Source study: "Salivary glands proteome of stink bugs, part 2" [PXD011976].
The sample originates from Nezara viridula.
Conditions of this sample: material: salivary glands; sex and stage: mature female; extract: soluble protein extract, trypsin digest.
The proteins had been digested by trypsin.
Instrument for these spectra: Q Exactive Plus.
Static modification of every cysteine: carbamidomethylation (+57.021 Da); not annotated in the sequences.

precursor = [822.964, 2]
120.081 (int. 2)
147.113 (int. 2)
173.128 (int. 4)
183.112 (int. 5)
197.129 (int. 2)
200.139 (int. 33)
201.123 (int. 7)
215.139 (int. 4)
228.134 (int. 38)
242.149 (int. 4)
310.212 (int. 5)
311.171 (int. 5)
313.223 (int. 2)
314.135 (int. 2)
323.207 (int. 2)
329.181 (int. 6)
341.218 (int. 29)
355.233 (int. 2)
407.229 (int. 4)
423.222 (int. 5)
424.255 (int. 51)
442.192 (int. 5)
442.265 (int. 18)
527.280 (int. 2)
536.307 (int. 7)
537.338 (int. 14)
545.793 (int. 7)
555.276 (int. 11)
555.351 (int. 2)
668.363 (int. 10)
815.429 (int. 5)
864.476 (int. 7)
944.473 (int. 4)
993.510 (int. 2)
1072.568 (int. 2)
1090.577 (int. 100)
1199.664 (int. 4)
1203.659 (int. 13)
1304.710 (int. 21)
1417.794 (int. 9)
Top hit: NLLTIPESQIIFEK
Estimated probability: 0.99
Also possible: none
PTMs: none
Monoisotopic mass: 1643.9134 Da
Matched intensity: 91%
Bond coverage: 8 of 13
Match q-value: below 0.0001
Residues whose order the peaks leave open: N1-L2, P6-E7, S8-I10, F12-E13
Peak labels: [(120.081, "immonium F"), (147.113, "y1"), (197.129, "internal LT-H2O"), (200.139, "a2"), (215.139, "internal LT"), (228.134, "b2"), (242.149, "internal QI"), (311.171, "internal SQI-H2O"), (313.223, "a3"), (314.135, "internal PES"), (323.207, "b3-H2O"), (329.181, "internal SQI"), (341.218, "b3"), (355.233, "internal QII"), (423.222, "y3"), (424.255, "b4-H2O"), (442.192, "internal PESQ"), (442.265, "b4"), (536.307, "y4"), (537.338, "b5-H2O"), (545.793, "y9++"), (555.276, "internal PESQI"), (555.351, "b5"), (668.363, "internal PESQII"), (864.476, "y7"), (1072.568, "y9-H2O"), (1090.577, "y9"), (1203.659, "y10"), (1304.710, "y11"), (1417.794, "y12")]